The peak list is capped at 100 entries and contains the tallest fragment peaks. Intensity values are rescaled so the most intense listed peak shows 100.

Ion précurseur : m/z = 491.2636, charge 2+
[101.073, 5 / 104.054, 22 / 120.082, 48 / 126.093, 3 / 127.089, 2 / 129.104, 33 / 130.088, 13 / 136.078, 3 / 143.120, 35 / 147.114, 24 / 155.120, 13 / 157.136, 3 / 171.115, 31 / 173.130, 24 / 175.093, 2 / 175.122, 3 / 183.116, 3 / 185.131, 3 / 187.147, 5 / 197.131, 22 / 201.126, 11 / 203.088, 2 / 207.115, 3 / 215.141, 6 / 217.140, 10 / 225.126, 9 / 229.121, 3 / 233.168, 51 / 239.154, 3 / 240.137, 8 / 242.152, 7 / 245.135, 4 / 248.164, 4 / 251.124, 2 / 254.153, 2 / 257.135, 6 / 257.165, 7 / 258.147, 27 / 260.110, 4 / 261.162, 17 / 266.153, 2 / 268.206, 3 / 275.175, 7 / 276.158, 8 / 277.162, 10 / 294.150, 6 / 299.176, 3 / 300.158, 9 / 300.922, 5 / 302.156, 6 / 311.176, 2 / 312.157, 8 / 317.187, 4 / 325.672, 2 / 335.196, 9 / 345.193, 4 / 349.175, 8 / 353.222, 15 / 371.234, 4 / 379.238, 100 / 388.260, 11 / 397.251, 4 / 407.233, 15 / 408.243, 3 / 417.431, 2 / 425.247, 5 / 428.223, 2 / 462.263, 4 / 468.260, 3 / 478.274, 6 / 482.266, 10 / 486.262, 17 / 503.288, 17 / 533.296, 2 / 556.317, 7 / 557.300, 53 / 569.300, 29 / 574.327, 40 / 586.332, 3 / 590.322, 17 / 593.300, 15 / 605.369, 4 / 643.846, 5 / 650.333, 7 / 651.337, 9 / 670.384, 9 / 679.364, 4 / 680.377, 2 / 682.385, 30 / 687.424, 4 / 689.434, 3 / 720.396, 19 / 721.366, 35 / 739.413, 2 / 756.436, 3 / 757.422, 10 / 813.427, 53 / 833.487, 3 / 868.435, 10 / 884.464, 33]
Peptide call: LFMGALSDK
Estimated confidence: almost certain
Not ruled out: none close
Mods: none; Monoisotopic mass: 980.5001 Da; Matched intensity: 27%; Bonds covered: 7 of 8; Protein: MFS transporter (KIJ07_04690, A0ABS7V2V4); Residues: 83-91; Protein's organism: Leuconostoc gelidum; Neutral mass: 980.513 Da; Order not fixed by the main ion series: S7-D8
Annotation:
ion	m/z
y1	147.11
y3	349.18
y4	462.26
y5	533.30
y6	590.32
y7	721.37
y8	868.44
b2	261.16
y1-H2O	129.10
y1-NH3	130.09
y5-H2O^2	258.15
a2	233.17
int(GAL)	242.15
int(MGA)	260.11
M immonium	104.05
F immonium	120.08

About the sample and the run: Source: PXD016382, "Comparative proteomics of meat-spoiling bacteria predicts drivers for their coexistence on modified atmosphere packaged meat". Recorded for this sample: material: bacterial cells; medium: meat simulation medium; time: exponential growth phase. Enzyme: trypsin. Which instrument and fragmentation? Q Exactive HF-X and HCD.